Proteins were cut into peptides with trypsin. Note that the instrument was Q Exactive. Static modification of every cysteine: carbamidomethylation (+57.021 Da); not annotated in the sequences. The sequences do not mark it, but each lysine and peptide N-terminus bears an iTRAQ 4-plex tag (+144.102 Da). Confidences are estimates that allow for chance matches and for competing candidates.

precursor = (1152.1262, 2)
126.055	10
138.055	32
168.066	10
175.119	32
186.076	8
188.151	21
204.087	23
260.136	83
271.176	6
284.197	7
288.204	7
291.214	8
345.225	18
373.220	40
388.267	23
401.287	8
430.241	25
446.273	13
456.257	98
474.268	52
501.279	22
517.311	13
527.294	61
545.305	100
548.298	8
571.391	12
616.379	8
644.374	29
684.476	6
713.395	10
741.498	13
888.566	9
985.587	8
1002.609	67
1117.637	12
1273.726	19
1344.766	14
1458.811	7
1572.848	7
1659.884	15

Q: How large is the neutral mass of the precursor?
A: 2302.238 Da, calculated as (m/z − 1.00728) × 2.

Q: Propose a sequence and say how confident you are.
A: DLTAVSNNAGVDNFGLGLLLR
Match confidence: high, 99%
Runners-up: none close

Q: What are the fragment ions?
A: y1 175.119; b1 260.136; y2-NH3 271.176; int LGL 284.197; y2 288.204; a2 345.225; b2 373.220; y3 401.287; a3 446.273; b3-H2O 456.257; b3 474.268; a4 517.311; b4-H2O 527.294; b4 545.305; y5 571.391; a5 616.379; b5 644.374; y6 684.476; b6-H2O 713.395; y7 741.498; y8 888.566; y9-NH3 985.587; y9 1002.609; y10 1117.637; y12 1273.726; y13 1344.766; y14 1458.811; y15 1572.848; y16 1659.884

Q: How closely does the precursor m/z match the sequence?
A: By calculation the m/z is 1152.1274, which means an error of -1.1 ppm.